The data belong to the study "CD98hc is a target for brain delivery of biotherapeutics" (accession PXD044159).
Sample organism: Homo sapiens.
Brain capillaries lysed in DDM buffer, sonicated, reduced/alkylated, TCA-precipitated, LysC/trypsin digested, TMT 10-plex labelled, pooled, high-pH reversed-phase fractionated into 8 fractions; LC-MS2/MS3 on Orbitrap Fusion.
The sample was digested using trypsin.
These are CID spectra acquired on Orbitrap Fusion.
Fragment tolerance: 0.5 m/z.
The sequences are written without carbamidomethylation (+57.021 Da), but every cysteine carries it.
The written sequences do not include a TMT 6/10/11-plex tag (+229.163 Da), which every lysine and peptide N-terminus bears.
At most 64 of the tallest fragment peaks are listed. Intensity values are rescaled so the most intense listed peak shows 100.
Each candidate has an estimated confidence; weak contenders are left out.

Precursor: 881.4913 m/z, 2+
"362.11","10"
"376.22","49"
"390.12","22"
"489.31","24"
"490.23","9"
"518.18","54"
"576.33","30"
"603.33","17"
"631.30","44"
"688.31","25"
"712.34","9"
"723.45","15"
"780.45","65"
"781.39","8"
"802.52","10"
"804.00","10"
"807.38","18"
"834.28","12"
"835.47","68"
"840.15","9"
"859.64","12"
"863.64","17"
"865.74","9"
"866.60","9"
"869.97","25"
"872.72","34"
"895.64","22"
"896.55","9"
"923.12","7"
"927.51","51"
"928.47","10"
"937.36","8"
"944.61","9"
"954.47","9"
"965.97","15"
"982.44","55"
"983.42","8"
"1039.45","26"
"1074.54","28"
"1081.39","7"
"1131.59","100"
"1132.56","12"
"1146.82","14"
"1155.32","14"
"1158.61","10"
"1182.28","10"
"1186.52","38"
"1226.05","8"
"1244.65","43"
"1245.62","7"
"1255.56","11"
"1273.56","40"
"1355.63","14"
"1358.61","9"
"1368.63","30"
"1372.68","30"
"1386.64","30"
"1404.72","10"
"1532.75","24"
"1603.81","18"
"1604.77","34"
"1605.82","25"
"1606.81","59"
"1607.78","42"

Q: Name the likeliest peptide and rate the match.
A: CQLGFFGFSIK
P(correct): 99%
Runners-up: n/a

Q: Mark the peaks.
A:
362.11 → a1
376.22 → y1
390.12 → b1
489.31 → y2
518.18 → b2
576.33 → y3
603.33 → a3
631.30 → b3
688.31 → b4
723.45 → y4
780.45 → y5
781.39 → y5 iso1
807.38 → a5
835.47 → b5
872.72 → parent-18^2
927.51 → y6
928.47 → y6 iso1
954.47 → a6
982.44 → b6
983.42 → b6 iso1
1039.45 → b7
1074.54 → y7
1131.59 → y8
1132.56 → y8 iso1
1186.52 → b8
1244.65 → y9
1255.56 → b9-18
1273.56 → b9
1358.61 → a10
1368.63 → b10-18
1372.68 → y10
1386.64 → b10

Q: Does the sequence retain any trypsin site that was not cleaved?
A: No site was missed.

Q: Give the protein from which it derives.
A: Laminin subunit gamma-3 (LAMC3, Q9Y6N6), residues 950 to 960.

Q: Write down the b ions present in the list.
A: b1, b2, b3, b4, b5, b6, b7, b8, b9 and b10.

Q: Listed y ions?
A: y1, y2, y3, y4, y5, y6, y7, y8, y9 and y10.